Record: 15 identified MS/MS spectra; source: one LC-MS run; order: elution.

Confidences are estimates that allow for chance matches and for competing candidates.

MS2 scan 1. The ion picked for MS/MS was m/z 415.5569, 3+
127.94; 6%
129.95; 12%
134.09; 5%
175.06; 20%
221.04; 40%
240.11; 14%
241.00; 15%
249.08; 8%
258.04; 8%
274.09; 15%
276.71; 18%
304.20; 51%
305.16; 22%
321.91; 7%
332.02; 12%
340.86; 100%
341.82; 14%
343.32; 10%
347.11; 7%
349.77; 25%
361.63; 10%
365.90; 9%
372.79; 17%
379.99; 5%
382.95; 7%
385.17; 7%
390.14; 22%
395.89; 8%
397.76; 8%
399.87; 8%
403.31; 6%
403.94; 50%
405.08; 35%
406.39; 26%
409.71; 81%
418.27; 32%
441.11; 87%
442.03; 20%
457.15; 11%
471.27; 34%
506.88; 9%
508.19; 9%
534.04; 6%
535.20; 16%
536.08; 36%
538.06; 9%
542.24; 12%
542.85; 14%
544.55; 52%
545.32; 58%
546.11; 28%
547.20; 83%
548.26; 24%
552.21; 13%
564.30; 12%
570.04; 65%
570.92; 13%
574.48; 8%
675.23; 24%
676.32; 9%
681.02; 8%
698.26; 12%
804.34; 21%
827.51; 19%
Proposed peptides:
1. (+304.21)-LEQEHER: 0.99
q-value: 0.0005
Order taken from the database: none
Peak annotations: 175.06 is y1, 221.04 is y3^2, 276.71 is y6^3 or y4-H2O^2, 304.20 is y2, 349.77 is y5^2, 390.14 is a1, 409.71 is prec-H2O^3, 418.27 is b1, 441.11 is y3, 442.03 is y3 isotope, 471.27 is b5^2, 536.08 is b6^2, 547.20 is b2, 548.26 is b2 isotope, 570.04 is y4, 570.92 is y4 isotope, 675.23 is b3, 676.32 is b3 isotope, 698.26 is y5, 804.34 is b4

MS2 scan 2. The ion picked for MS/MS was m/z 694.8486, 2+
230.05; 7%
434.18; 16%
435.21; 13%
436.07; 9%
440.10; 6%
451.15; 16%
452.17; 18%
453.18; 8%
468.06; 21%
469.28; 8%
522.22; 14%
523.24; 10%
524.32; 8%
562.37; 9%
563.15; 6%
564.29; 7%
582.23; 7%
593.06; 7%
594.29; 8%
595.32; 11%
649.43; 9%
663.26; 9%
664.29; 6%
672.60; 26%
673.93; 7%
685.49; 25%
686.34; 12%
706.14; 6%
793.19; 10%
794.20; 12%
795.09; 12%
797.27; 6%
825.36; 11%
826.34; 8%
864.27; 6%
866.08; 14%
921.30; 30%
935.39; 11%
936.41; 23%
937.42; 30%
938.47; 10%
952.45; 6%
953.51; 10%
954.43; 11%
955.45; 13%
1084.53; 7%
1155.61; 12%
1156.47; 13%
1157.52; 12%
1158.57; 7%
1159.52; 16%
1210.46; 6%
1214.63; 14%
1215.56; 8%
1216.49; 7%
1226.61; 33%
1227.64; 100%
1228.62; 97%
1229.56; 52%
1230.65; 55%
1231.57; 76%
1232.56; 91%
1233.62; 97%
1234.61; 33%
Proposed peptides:
1. (+304.21)-YNTNGTC(+57.02)VR: 0.90
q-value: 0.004
Order taken from the database: G5-T6, C7-V8
Peak annotations: 434.18 is y3, 440.10 is a1, 468.06 is b1, 564.29 is b2-H2O, 582.23 is b2, 706.14 is y6, 797.27 is b4, 921.30 is y8, 937.42 is b6-H2O, 955.45 is b6, 1214.63 is b8, 1215.56 is b8 isotope

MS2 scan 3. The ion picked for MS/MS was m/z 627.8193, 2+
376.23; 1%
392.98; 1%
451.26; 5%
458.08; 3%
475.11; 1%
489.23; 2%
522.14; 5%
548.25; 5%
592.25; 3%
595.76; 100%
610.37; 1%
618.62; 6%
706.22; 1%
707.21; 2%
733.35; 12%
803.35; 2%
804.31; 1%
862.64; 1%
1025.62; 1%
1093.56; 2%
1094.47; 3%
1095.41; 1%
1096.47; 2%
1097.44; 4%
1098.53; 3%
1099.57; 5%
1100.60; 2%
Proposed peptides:
1. (+304.21)-AIEDEM(+15.99)AR: 0.90
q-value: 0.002
Order taken from the database: A1-D4, E5-R8
Peak annotations: 522.14 is y4, 733.35 is b4

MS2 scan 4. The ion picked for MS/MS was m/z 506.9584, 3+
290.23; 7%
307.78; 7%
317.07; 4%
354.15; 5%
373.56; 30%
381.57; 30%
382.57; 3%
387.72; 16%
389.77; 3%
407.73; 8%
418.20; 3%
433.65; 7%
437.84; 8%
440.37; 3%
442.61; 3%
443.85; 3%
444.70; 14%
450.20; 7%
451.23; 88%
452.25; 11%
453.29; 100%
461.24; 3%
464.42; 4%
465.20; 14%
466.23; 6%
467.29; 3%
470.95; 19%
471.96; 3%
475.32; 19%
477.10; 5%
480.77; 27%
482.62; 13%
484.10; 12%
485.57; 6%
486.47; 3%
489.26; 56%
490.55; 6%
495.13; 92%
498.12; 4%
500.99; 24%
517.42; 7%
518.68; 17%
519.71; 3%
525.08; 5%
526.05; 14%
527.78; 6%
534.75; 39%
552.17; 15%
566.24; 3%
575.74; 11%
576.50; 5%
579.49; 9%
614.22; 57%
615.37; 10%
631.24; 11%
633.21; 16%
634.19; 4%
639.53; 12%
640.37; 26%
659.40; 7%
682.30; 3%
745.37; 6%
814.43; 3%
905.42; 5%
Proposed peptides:
1. (+304.21)-LVNNC(+57.02)YK(+304.21): 0.99
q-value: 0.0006
Order taken from the database: none
Peak annotations: 373.56 is b4^2, 387.72 is y3^2, 418.20 is b1, 444.70 is y4^2, 451.23 is y1, 452.25 is y1 isotope, 453.29 is b5^2, 489.26 is a2, 500.99 is prec-H2O^3, 517.42 is b2, 534.75 is b6^2, 614.22 is y2, 615.37 is y2 isotope, 631.24 is b3, 745.37 is b4, 905.42 is b5

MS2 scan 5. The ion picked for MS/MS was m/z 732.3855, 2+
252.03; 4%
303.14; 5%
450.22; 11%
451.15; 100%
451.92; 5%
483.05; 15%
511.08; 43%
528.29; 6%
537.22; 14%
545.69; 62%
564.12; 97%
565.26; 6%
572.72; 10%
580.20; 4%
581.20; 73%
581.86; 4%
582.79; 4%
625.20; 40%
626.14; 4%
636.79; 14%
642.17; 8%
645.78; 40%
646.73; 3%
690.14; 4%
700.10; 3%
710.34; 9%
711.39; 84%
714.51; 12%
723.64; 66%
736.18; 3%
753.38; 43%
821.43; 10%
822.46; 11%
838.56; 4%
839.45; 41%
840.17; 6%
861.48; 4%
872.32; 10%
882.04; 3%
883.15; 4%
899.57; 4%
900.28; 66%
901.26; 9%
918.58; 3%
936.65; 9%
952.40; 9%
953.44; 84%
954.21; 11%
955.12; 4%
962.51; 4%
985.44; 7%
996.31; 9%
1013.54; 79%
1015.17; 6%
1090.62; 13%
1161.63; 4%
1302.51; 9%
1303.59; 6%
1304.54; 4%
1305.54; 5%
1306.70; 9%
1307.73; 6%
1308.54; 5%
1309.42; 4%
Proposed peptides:
1. (+42.01)-MEAHNQFLK(+304.21): 0.99
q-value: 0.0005
Order taken from the database: none
Peak annotations: 303.14 is b2, 451.15 is y1, 483.05 is a4, 511.08 is b4, 545.69 is y6^2, 564.12 is y2, 565.26 is y2 isotope, 581.20 is y7^2, 625.20 is b5, 626.14 is b5 isotope, 636.79 is y8-H2O^2, 645.78 is y8^2, 711.39 is y3, 723.64 is prec-H2O^2, 736.18 is b6-NH3, 753.38 is b6, 821.43 is y4-H2O, 822.46 is y4-NH3, 839.45 is y4, 872.32 is a7, 883.15 is b7-NH3, 900.28 is b7, 901.26 is b7 isotope, 953.44 is y5, 985.44 is a8, 996.31 is b8-NH3, 1013.54 is b8, 1090.62 is y6, 1161.63 is y7

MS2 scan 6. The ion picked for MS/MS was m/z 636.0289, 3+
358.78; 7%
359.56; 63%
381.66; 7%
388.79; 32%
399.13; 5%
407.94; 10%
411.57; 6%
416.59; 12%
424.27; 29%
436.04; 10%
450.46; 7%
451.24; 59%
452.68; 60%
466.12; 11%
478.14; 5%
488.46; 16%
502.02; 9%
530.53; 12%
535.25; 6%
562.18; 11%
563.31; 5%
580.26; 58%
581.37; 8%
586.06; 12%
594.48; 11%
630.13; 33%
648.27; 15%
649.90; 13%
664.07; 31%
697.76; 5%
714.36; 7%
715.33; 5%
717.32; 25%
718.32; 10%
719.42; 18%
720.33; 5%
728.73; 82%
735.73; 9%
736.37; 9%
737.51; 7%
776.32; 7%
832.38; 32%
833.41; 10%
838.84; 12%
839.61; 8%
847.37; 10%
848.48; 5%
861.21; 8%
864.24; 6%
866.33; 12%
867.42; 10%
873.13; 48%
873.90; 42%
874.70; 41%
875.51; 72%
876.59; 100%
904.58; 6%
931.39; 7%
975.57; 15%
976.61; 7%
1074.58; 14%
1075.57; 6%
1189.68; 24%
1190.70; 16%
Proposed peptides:
1. (+304.21)-MVLAGAGAVDHEK(+304.21): 0.99
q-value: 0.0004
Order taken from the database: none
Peak annotations: 388.79 is b5^2, 416.59 is y4^2, 424.27 is b6^2, 436.04 is b1, 451.24 is y1, 452.68 is b7^2, 466.12 is y5^2, 488.46 is b8^2, 502.02 is y6^2, 530.53 is y7^2, 535.25 is b2, 580.26 is y2, 581.37 is y2 isotope, 594.48 is y9^2, 648.27 is b3, 664.07 is b11^2, 717.32 is y3, 718.32 is y3 isotope, 719.42 is b4, 720.33 is b4 isotope, 728.73 is b12^2, 735.73 is y12^2, 776.32 is b5, 832.38 is y4, 833.41 is y4 isotope, 847.37 is b6, 848.48 is b6 isotope, 904.58 is b7, 931.39 is y5, 975.57 is b8, 976.61 is b8 isotope, 1074.58 is b9, 1075.57 is b9 isotope, 1189.68 is b10, 1190.70 is b10 isotope

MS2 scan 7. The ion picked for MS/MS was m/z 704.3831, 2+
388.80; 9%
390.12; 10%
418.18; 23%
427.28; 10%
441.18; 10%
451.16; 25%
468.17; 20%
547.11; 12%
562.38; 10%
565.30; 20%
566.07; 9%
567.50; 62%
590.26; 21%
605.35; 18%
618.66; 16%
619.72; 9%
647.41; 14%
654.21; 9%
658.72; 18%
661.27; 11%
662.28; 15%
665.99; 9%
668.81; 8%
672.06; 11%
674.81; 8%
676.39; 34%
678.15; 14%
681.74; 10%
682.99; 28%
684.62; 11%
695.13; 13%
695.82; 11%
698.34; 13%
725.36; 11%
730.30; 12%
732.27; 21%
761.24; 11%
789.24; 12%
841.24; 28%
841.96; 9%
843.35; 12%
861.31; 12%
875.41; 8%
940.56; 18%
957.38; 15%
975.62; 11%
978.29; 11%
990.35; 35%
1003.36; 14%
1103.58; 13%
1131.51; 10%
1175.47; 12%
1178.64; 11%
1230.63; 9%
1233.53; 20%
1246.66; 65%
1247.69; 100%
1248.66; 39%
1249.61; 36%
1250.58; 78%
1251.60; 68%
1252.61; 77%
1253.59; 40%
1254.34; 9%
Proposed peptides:
1. (+304.21)-IEEIC(+57.02)NAVR: 0.90
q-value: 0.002
Order taken from the database: I4-V8
Peak annotations: 390.12 is a1, 418.18 is b1, 547.11 is b2, 676.39 is b3, 732.27 is y6, 843.35 is y7-H2O, 861.31 is y7, 990.35 is y8, 1233.53 is b8

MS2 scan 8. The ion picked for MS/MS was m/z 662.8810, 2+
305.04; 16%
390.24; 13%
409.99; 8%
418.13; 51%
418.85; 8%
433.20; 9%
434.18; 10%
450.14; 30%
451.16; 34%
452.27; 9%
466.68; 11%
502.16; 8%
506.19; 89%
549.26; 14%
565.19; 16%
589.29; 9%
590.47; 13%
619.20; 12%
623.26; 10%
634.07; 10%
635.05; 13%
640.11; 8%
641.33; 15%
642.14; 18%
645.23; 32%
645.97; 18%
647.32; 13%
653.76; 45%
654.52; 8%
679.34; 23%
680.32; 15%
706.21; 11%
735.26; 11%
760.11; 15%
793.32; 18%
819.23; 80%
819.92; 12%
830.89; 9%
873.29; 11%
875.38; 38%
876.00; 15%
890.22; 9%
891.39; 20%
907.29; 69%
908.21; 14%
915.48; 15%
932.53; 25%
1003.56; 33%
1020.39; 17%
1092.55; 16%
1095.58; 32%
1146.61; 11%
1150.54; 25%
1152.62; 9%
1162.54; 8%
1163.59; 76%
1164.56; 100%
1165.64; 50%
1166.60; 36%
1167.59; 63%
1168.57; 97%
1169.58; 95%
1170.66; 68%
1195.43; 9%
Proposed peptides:
1. (+304.21)-INSAEIAFR: 0.99
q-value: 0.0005
Order taken from the database: none
Peak annotations: 305.04 is y2-NH3, 390.24 is a1, 418.13 is b1, 506.19 is y4, 619.20 is b3, 635.05 is y5, 653.76 is prec-H2O^2, 706.21 is y6, 793.32 is y7, 819.23 is b5, 907.29 is y8, 908.21 is y8 isotope, 915.48 is b6-NH3, 932.53 is b6, 1003.56 is b7, 1150.54 is b8

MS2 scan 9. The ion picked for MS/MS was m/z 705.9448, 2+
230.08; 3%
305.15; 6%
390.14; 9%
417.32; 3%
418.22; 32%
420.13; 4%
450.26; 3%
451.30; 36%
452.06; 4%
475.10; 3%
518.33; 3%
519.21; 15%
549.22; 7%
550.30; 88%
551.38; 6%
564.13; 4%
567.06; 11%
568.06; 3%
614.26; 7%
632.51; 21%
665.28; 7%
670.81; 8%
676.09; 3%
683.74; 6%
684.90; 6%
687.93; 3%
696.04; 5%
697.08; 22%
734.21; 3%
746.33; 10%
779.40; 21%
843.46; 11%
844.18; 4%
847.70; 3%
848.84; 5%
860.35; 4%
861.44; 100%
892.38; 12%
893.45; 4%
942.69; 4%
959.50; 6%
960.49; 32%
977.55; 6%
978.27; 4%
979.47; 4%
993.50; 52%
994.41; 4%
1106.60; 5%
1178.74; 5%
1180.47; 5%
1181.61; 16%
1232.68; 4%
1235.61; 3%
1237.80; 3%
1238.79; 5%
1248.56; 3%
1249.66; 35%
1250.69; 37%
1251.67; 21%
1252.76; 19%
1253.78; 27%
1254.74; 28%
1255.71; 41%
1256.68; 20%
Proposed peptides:
1. (+304.21)-LTINDVK(+304.21): 0.99
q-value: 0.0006
Order taken from the database: none
Peak annotations: 390.14 is a1 or y4^2, 418.22 is b1, 451.30 is y1, 519.21 is b2, 550.30 is y2, 551.38 is y2 isotope, 614.26 is b3-H2O, 632.51 is b3, 665.28 is y3, 697.08 is prec-H2O^2, 746.33 is b4, 779.40 is y4, 843.46 is b5-H2O, 861.44 is b5, 892.38 is y5, 893.45 is y5 isotope, 960.49 is b6, 993.50 is y6, 994.41 is y6 isotope

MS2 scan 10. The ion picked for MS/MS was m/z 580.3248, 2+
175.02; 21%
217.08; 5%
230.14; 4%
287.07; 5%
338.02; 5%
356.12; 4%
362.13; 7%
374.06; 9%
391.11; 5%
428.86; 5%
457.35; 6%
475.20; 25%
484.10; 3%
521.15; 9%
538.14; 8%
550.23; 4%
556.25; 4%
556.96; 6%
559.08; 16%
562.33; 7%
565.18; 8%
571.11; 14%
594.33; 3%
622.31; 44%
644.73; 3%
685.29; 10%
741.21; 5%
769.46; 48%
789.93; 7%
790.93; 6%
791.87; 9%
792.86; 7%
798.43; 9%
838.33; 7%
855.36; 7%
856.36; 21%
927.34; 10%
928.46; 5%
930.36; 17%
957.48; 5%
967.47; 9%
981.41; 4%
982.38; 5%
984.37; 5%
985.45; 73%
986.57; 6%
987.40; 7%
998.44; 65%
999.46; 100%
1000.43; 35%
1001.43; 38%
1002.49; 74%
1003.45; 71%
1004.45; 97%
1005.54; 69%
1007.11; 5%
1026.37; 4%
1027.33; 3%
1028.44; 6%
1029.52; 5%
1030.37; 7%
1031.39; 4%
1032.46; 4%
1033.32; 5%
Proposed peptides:
1. (+304.21)-GLFFSER: 0.99
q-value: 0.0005
Order taken from the database: none
Peak annotations: 175.02 is y1, 287.07 is y2-NH3, 362.13 is b1, 374.06 is y3-NH3, 391.11 is y3, 457.35 is b2-H2O, 475.20 is b2, 521.15 is y4-NH3, 538.14 is y4, 571.11 is prec-H2O^2, 594.33 is a3, 622.31 is b3, 685.29 is y5, 769.46 is b4, 798.43 is y6, 838.33 is b5-H2O, 856.36 is b5, 957.48 is a6, 967.47 is b6-H2O, 985.45 is b6, 986.57 is b6 isotope

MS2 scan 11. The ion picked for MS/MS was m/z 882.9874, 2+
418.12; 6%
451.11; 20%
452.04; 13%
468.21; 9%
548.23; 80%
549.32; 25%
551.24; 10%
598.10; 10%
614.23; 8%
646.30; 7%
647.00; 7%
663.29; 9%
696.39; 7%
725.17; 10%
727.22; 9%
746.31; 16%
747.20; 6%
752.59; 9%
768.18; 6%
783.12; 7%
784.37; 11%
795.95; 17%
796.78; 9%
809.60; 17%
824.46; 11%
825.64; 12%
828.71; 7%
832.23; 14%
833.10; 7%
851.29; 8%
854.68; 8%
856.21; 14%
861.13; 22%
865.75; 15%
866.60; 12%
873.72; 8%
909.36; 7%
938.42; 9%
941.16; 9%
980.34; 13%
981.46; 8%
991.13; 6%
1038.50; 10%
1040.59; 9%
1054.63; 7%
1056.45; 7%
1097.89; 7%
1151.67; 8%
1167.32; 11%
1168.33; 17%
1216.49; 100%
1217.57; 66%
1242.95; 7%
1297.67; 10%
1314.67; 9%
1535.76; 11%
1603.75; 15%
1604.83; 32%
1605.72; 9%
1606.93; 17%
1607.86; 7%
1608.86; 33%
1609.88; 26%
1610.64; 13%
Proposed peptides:
1. (+304.21)-YEQALEEFK(+304.21): 0.90
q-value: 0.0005
Order taken from the database: Y1-E2, A4-L5
Peak annotations: 451.11 is y1, 598.10 is y2, 725.17 is b3, 727.22 is y3, 768.18 is a4, 856.21 is y4, 873.72 is prec-H2O^2, 909.36 is b5, 1167.32 is b7, 1168.33 is y7

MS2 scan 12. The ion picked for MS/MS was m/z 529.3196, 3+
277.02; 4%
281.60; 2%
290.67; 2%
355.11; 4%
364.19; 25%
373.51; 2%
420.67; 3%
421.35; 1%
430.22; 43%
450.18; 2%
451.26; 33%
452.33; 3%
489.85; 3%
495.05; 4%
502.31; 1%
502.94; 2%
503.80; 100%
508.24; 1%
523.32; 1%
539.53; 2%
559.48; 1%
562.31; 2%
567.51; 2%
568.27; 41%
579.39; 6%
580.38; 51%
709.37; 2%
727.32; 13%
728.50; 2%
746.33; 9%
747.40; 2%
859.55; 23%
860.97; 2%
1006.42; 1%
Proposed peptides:
1. (+304.21)-VVDQLFEK(+304.21): 0.99
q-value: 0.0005
Order taken from the database: V1-Q4
Peak annotations: 364.19 is y3^2, 420.67 is y4^2, 430.22 is b5^2, 451.26 is y1, 452.33 is y1 isotope, 503.80 is b6^2, 568.27 is b7^2, 580.38 is y2, 727.32 is y3, 728.50 is y3 isotope, 746.33 is b4, 747.40 is b4 isotope, 859.55 is b5

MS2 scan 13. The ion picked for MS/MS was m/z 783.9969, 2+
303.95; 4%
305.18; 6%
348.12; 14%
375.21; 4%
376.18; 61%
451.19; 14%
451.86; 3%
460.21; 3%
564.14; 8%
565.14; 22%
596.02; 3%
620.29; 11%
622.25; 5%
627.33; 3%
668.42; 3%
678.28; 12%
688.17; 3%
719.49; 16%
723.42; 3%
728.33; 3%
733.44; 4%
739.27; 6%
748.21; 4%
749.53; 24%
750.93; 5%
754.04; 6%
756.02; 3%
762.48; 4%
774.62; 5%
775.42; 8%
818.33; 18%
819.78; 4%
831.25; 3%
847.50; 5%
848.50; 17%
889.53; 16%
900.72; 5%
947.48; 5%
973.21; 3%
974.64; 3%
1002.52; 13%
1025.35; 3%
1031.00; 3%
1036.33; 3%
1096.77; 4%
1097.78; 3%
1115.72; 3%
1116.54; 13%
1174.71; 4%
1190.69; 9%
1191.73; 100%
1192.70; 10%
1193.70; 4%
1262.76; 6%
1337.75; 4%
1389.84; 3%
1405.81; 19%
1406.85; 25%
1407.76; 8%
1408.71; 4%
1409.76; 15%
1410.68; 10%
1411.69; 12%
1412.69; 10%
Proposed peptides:
1. (+304.21)-APFVVALNK(+304.21): 0.99
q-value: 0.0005
Order taken from the database: P2-F3
Peak annotations: 348.12 is a1, 375.21 is y4^2, 376.18 is b1, 451.19 is y1, 565.14 is y2, 620.29 is b3, 678.28 is y3, 719.49 is b4, 749.53 is y4, 818.33 is b5, 848.50 is y5, 889.53 is b6, 947.48 is y6, 974.64 is a7, 1002.52 is b7, 1116.54 is b8, 1174.71 is y8-NH3, 1191.73 is y8, 1192.70 is y8 isotope

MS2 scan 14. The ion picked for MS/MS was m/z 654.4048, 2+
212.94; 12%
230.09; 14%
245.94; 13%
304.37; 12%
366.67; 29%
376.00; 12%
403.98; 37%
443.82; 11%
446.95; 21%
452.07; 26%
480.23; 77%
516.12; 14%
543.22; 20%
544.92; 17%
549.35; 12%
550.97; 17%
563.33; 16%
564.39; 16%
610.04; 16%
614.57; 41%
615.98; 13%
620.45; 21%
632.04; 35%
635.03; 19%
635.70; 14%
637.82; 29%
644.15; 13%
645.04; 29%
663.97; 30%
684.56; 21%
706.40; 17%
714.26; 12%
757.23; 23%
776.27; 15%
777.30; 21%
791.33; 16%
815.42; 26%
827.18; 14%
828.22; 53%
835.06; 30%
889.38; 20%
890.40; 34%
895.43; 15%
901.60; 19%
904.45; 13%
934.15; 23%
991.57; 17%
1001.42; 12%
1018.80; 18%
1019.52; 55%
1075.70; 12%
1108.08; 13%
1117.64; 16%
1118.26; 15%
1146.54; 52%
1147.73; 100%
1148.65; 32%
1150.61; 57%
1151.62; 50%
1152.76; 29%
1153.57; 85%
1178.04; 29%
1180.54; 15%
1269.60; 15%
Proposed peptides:
1. (+304.21)-FVLLIENR: 0.90
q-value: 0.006
Order taken from the database: N7-R8
Peak annotations: 452.07 is b1, 550.97 is b2, 644.15 is y5, 645.04 is prec-H2O^2, 757.23 is y6, 777.30 is b4, 890.40 is b5, 1001.42 is b6-H2O, 1019.52 is b6

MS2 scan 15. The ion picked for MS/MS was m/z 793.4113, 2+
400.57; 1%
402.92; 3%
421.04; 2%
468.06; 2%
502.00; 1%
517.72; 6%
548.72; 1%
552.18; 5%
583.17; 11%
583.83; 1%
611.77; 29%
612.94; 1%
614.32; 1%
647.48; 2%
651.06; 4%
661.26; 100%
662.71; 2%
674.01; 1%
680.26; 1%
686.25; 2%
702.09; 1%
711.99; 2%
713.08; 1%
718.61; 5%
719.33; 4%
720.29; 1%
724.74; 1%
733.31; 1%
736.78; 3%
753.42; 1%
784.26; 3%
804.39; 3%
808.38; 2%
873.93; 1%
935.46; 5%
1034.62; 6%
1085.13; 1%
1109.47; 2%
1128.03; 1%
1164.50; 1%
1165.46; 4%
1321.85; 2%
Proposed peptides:
1. (+304.21)-MALLAMVMGVDM: 0.90
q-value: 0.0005
Order taken from the database: M1-A5, G9-M12
Peak annotations: 421.04 is y4, 552.18 is y5, 651.06 is y6, 784.26 is prec-H2O^2, 804.39 is b5, 935.46 is b6, 1034.62 is b7, 1165.46 is b8

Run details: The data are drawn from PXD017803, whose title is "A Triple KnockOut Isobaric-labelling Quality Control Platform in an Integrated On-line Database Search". The sample was taken from Saccharomyces cerevisiae. Yeast digests labelled with TMTpro following the SL-TMT protocol; analysed on Orbitrap Fusion/Fusion Lumos by real-time search SPS-MS3 or high-resolution MS2. Peptides were generated by digestion with trypsin. Fragmentation was carried out by CID. Fragment tolerance: 0.5 m/z.